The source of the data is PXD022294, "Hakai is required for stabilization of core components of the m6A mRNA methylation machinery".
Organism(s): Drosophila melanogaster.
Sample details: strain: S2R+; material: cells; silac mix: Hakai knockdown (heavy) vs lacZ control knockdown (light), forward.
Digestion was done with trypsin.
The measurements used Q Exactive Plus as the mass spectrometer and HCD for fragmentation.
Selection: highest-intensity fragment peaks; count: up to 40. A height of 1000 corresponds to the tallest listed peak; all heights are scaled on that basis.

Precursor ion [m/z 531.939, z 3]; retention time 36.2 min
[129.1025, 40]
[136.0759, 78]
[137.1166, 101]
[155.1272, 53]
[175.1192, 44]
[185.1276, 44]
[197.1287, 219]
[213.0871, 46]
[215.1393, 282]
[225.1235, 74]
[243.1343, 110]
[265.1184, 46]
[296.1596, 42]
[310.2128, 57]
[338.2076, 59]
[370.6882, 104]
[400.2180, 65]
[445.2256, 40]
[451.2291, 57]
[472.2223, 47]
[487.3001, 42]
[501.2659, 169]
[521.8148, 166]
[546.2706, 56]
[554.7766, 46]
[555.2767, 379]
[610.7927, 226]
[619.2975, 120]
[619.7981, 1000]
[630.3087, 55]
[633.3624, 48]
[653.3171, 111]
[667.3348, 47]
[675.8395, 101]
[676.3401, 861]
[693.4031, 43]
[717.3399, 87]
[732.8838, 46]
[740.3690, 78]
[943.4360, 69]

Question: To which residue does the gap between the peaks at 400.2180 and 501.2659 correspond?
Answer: Difference 101.0479, in line with threonine (T) (residue mass 101.0477).

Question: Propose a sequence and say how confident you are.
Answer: ELIER[Label:13C(6)15N(4)]PESETNTR[Label:13C(6)15N(4)] (confident)

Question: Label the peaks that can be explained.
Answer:
mz,ion
619.7981,y_10²⁺
676.3401,y_11²⁺
555.2767,y_9²⁺
215.1393,a_2
610.7927,y_10-H2O²⁺
501.2659,y_4
243.1343,b_2
717.3399,y_6
225.1235,b_2-H2O
943.4360,y_8
400.2180,y_3
338.2076,b_3-H2O
451.2291,y_11³⁺
546.2706,y_9-H2O²⁺
630.3087,y_5
633.3624,b_5-H2O
472.2223,y_8²⁺
667.3348,y_11-H2O²⁺
732.8838,y_12²⁺
185.1276,y_1
296.1596,internal ER[Label:13C(6)15N(4)]